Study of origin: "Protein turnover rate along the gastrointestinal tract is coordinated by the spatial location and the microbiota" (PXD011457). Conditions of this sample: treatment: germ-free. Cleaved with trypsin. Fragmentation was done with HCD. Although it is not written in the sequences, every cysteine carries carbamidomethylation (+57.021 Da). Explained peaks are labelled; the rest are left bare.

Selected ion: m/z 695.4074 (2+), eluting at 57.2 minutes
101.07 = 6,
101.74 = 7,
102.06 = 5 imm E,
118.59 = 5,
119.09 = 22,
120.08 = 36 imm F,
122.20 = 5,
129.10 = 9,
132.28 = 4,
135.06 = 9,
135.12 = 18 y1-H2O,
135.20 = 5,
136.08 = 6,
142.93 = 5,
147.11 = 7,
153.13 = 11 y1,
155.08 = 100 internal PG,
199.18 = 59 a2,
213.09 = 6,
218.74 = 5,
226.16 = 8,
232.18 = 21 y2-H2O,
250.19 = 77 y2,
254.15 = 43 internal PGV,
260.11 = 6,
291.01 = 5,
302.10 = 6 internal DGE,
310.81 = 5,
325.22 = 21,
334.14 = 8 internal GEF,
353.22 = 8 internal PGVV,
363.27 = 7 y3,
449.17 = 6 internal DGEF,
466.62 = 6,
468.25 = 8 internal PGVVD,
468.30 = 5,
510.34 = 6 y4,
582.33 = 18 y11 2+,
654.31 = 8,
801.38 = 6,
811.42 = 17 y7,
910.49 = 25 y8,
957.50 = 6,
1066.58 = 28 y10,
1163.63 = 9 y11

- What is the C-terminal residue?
  Lysine [K].

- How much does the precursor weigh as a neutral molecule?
  By the relation M = (m/z − 1.00728) × 2, M is 1388.800 Da.

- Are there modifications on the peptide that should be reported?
  Yes, this peptide has a heavy SILAC label on K13.

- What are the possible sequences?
  IIPGVVDGEFLPK[Label:13C(6)] [near certain]

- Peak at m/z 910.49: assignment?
  The peak at m/z 910.49 is the ion y8, which here means the last 8 residues (VDGEFLPK), charge 1+.

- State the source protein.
  Pyrethroid hydrolase Ces2e (Ces2e, Q8BK48), residues 309 to 321.

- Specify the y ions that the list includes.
  y1, y2, y3, y4, y7, y8, y10 and y11.

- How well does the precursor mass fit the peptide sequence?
  Using the theoretical m/z of 695.4078, one obtains an error of -0.6 ppm.